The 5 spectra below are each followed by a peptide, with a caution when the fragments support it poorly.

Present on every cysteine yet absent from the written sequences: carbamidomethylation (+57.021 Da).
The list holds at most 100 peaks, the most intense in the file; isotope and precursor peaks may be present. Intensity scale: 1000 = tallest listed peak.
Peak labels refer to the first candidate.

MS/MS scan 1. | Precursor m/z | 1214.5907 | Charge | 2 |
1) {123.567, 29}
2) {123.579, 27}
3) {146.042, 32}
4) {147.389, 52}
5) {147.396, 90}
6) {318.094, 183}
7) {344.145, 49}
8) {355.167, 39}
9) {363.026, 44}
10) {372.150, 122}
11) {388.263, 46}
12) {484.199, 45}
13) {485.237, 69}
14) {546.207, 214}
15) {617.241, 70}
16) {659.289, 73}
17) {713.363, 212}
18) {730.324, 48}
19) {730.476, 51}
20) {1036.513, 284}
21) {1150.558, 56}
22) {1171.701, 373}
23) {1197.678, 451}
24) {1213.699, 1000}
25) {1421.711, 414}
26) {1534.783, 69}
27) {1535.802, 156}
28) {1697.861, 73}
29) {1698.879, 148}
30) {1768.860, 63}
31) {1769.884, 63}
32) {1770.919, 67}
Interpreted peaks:
- 1036.513: y8
- 1150.558: y9 +N
- 1421.711: y12 +GTL
- 1534.783: y13 +I
- 1697.861: y14 +Y
- 318.094: b3 +SDD
- 546.207: b5 +ID
- 659.289: b6 +I
- 730.324: b7 +A
- 344.145: internal DDI
- 1698.879: y14 iso1
Putative IDs:
* SDDIDIAYIGTLNPYHYELSK picked at isotope +1 | 90%

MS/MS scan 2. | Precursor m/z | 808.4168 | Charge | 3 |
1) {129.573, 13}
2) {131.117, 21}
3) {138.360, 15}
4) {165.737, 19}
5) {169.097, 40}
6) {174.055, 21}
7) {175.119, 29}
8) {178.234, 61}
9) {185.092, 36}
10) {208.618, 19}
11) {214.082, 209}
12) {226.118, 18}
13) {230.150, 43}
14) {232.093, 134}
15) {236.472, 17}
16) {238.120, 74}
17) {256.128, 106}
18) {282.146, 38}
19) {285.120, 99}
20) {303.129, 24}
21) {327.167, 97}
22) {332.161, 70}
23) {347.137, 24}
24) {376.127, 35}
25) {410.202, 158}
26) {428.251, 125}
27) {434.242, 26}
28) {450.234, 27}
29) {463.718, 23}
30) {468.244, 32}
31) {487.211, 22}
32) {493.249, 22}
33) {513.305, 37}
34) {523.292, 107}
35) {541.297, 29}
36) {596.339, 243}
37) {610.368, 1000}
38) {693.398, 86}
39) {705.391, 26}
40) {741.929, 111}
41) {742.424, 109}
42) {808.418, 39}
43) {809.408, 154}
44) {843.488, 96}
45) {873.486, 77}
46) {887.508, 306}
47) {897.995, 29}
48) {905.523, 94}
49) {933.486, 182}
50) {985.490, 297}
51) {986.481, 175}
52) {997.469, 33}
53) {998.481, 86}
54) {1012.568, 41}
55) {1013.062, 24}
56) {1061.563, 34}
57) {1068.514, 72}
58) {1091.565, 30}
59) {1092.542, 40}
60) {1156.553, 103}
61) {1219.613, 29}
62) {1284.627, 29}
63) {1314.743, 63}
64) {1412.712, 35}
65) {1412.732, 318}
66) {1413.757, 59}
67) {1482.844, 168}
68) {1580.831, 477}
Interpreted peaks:
- 175.119: y1 +R
- 513.305: y5
- 610.368: y6 +P
- 985.490: y9 +PPT(+79.97)
- 493.249: y9++
- 1412.732: y13
- 1580.831: y15 +PA
- 897.995: y17++ +TL
- 933.486: y18++ +A
- 232.093: b3 +SGS
- 303.129: b4 +A
- 487.211: b6 +PS
- 693.398: y7-H3PO4
- 887.508: y9-H3PO4
- 1314.743: y13-H3PO4
- 1482.844: y15-H3PO4
- 741.929: y15-H3PO4++
- 214.082: b3-H2O
- 285.120: b4-H2O
- 808.418: parent+++
- 169.097: internal AP
- 185.092: internal PS
- 230.150: internal TK
- 238.120: internal SAP-H2O
- 256.128: internal SAP
- 327.167: internal APSA
- 376.127: internal PPT(+79.97)
- 428.251: internal PTTK
- 468.244: internal PAPTT
- 541.297: internal PSAATL
- 596.339: internal PAPTTK
- 742.424: y15-H3PO4++ iso1
Putative IDs:
* SGSAPSAATLPAPTTKPPT(+79.97)PPAAVR | 95%

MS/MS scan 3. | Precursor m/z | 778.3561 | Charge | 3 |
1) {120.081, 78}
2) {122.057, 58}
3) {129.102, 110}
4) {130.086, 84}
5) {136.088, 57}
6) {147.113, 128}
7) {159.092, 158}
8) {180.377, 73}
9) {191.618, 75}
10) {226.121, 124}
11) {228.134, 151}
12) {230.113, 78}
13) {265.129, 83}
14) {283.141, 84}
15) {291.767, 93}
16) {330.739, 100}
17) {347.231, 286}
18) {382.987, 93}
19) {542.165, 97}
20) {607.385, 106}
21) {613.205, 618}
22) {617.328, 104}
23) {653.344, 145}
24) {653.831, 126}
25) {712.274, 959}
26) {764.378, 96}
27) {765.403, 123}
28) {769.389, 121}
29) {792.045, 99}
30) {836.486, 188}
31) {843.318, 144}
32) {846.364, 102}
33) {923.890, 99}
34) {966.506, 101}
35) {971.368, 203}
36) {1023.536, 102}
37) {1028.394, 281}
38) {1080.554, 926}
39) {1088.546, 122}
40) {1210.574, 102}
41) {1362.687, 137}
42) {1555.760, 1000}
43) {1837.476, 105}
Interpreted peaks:
- 147.113: y1 +K
- 347.231: y3 +SI
- 607.385: y5 +FL
- 836.486: y7 +TQ
- 1080.554: y9 +N(+0.98)E
- 653.344: y11++ +PQ
- 1362.687: y12 +G
- 542.165: b4
- 613.205: b5 +A
- 712.274: b6 +V
- 843.318: b7 +M
- 971.368: b8 +Q
- 1028.394: b9 +G
- 129.102: y1-H2O
- 130.086: y1-NH3
- 226.121: internal PQ
- 230.113: internal TQ
- 283.141: internal QGP
- 120.081: imm F
Putative IDs:
* CEHDAVMQGPQN(+0.98)ETQFLSIK | 80%

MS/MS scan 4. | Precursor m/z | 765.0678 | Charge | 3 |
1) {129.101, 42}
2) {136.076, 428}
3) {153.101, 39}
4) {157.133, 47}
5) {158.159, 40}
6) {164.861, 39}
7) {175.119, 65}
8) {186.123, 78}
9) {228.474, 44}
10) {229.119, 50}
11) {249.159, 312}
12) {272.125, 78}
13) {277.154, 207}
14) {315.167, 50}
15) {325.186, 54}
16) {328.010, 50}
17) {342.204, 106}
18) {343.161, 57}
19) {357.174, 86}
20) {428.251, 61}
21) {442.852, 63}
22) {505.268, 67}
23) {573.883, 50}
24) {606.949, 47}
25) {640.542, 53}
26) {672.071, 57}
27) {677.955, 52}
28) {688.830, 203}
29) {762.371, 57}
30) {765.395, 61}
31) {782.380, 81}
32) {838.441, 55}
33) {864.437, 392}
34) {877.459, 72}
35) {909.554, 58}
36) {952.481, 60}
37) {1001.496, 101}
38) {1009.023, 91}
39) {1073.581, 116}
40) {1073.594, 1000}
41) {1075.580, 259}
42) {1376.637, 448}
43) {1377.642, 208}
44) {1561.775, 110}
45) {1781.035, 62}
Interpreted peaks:
- 175.119: y1 +R
- 864.437: y7
- 1001.496: y8 +H
- 1376.637: y11 +PYD
- 688.830: y11++
- 277.154: b2 +YL
- 505.268: b4 +LD
- 249.159: a2
- 186.123: internal GK
- 229.119: internal LD
- 342.204: internal LLD
- 136.076: imm Y
- 1377.642: y11 iso1
Putative IDs:
* YLLDLLGKPYDHPMVQAYR picked at isotope +1 | 90%

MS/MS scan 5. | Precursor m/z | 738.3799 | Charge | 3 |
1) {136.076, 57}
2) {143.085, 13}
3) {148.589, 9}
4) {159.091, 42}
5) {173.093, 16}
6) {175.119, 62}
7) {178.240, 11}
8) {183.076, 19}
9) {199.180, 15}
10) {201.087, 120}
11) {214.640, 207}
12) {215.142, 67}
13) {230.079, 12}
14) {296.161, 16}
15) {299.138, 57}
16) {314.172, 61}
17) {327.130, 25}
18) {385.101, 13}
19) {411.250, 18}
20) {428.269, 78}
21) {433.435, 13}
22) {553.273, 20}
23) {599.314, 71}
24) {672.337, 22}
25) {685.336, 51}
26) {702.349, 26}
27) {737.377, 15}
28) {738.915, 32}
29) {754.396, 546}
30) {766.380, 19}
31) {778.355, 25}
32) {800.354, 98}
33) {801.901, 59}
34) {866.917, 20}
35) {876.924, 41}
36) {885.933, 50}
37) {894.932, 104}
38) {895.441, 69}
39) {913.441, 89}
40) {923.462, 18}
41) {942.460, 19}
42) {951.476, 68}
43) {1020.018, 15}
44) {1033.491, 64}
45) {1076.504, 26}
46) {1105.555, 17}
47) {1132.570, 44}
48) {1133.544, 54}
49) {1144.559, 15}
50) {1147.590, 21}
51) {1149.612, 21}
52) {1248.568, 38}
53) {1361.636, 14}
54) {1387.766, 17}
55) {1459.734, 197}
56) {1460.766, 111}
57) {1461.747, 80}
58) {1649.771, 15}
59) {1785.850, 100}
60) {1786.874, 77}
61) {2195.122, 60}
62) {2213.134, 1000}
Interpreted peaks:
- 175.119: y1 +R
- 428.269: y3 +PR
- 214.640: y3++
- 754.396: y6 +PND
- 201.087: b2 +EA
- 314.172: b3 +L
- 1033.491: b11
- 1132.570: b12 +V
- 1459.734: b15 +IVD
- 1785.850: b18 +PND
- 1020.018: b20++ +PR
- 411.250: y3-NH3
- 951.476: y8-NH3
- 183.076: b2-H2O
- 296.161: b3-H2O
- 173.093: a2
- 2213.134: parent
- 327.130: internal DPN
- 215.142: y3++ iso1
Putative IDs:
* EALLGEAQAGAVIVDPNDPRR + a sodium ion in place of a proton (+21.982 Da) (site open) | 40%

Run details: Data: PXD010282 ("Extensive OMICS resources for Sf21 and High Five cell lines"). Species in the dataset: Spodoptera frugiperda and Trichoplusia ni. Proteolytic enzyme: trypsin. Fragments with a clear isotope pattern were recalculated as singly charged ions.